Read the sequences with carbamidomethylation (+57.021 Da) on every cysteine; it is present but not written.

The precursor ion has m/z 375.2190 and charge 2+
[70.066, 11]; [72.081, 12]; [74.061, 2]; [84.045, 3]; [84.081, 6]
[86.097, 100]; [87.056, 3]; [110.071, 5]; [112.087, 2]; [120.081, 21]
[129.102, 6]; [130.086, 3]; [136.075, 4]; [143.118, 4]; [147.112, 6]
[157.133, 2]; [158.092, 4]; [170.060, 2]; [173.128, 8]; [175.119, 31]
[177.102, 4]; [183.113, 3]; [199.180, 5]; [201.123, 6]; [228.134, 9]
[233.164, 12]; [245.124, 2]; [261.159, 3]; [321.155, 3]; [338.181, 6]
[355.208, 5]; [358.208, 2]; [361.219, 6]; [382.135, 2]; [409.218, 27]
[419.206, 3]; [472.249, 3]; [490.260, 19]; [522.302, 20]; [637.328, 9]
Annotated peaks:
immonium L/I 86.097
a(2) 87.056
immonium R-NH3 112.087
immonium Y 136.075
y(1)-NH3 158.092
y(1) 175.119
b(3) 228.134
y(2)-NH3 321.155
y(2) 338.181
y(3) 409.218
y(4) 522.302
Best match: GGLIAYR, 95%
Molecular formula: C34H56N10O9; Precursor error: +0.4 ppm; Cleavages seen: 4 of 6; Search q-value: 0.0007; From protein: Inositol polyphosphate 1-phosphatase (Inpp1, P49442); Position in protein: 367-373; Species: Mus musculus

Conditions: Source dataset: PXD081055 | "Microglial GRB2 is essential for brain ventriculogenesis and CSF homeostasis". Species of origin: Mus musculus. Sample details: material: whole brain; genotype: wild type (Grb2 fl/fl control). Proteins were proteolysed with trypsin. Which instrument and fragmentation? Q Exactive Plus and HCD.